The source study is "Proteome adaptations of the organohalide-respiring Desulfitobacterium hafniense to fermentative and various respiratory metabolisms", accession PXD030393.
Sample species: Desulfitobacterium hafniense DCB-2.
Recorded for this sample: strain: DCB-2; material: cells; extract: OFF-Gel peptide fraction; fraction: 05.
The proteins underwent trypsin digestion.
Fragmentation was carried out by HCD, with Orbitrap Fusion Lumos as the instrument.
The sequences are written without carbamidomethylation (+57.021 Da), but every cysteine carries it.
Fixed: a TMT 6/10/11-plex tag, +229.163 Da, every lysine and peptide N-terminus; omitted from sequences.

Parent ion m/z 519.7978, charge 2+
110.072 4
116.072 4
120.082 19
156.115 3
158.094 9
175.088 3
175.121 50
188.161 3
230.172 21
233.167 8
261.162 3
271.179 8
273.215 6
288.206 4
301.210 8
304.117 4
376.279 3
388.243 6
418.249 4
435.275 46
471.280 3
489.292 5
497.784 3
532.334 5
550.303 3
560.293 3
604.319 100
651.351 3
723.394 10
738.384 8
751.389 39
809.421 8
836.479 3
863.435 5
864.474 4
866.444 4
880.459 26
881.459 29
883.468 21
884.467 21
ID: ASTDFIR (confident, 99%)
Mods: only the fixed ones
Chemical formula: C43[13C]4H76N11[15N]O14
Error: +9.8 ppm
Share of listed intensity explained: 72%
Bonds covered: 6 of 6
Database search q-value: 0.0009
Order not shown by the fragments: none
Labelled peaks: b4 = 604.319, y1 = 175.121, y3 = 435.275, b5 = 751.389, tag ion = 230.172, imm(F) = 120.082, a5 = 723.394, y1-NH3 = 158.094, y6 = 738.384, b1 = 301.210, int(FI-CO) = 233.167, y2-NH3 = 271.179, a1 = 273.215, b2 = 388.243, b3 = 489.292, y3-NH3 = 418.249, b6 = 864.474, y2 = 288.206, int(STD) = 304.117, int(FI) = 261.162, a6 = 836.479, y4 = 550.303, b3-H2O = 471.280, y5 = 651.351